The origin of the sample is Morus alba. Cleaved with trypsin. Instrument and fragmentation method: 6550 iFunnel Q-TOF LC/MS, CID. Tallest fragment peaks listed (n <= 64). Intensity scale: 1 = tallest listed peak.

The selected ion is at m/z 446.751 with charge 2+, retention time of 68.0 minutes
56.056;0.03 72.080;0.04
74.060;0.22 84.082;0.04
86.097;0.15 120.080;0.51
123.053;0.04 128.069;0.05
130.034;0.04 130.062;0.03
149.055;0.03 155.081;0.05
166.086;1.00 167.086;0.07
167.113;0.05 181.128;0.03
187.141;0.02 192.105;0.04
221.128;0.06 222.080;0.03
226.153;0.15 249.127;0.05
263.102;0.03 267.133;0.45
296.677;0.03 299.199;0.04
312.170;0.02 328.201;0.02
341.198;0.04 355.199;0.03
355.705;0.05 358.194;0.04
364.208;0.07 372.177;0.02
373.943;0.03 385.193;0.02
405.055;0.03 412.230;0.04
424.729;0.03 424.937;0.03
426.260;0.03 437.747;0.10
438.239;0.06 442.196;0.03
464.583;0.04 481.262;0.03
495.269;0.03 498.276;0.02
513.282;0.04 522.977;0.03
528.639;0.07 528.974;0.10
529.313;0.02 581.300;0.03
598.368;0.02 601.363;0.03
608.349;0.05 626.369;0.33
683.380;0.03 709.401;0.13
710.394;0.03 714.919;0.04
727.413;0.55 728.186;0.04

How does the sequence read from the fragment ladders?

A neutral mass of 891.487 Da follows from the precursor at m/z 446.751 with charge 2+.

y ions in order from the C-terminus, measured from water plus a proton (19.018):
y1 166.086: +147.068 = F
y2 267.133: +101.047 = T
y4 481.262: +214.129 = possibly L/I + T
Mass difference, last y ion to MH+: 411.23 = a gap, left open

b series | from N-terminus | start H+ (1.007):
b2 226.153: +225.146 = possibly K + P
b3 412.230: +186.077 = W
b4 513.282: +101.052 = T
b5 626.369: +113.087 = L/I
b6 727.413: +101.044 = T
Final b -> MH+ less water: 147.07 = F

Putting the steps together: (225.146 Da)WTLTF. This is not a full sequence. L = Leu or Ile.

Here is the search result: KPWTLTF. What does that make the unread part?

KP accounts for the 225.146 gap (calc. 225.148).
Peptide mass: 891.485 Da (calculated).

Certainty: 0.85
Matched peaks:
74.06: immonium T
84.08: immonium K-17
86.10: immonium L/I
120.08: immonium F
166.09: y1
226.15: b2
249.13: y2-18
267.13: y2
355.20: b6-18(2+)
364.21: b6(2+)
412.23: b3
437.75: parent-18(2+)
438.24: parent-17(2+)
481.26: y4
495.27: b4-18
513.28: b4
598.37: a5
608.35: b5-18
626.37: b5
709.40: b6-18
710.39: b6-17
727.41: b6